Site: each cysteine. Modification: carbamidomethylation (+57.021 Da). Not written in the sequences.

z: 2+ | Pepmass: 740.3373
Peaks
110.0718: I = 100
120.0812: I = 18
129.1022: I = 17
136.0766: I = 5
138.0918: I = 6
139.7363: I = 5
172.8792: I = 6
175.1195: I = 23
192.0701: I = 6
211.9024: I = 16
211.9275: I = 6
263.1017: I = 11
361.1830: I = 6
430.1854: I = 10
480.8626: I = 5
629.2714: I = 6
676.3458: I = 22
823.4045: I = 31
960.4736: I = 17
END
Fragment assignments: 175.12 -> y1 +R, 361.18 -> y3 +GE, 676.35 -> y6 +AMI, 823.40 -> y7 +F, 960.47 -> y8 +H, 263.10 -> b2 +FD, 110.07 -> Imm-H, 120.08 -> Imm-F
Interpretation: FDEQHFAMIGER (very strong)
Precursor error: -0.8 ppm | Protein match: Ribonuclease R (rnr, O32231) | Protein positions: 667-678 | Species: Bacillus subtilis | Precursor neutral mass: 1478.660 Da

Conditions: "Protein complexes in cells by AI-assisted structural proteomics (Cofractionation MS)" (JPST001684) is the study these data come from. The sample derives from Bacillus subtilis subsp. subtilis str. 168. B. subtilis 168 cells crosslinked in cell with DSSO or untreated, lysed, native size-exclusion co-fractionation, trypsin digestion, C18 cleanup; label-free LC-MS/MS on Q Exactive HF with Ultimate 3000, 90 min gradient; MaxQuant peak lists. Conditions of this sample: strain: 168. The protease used was trypsin.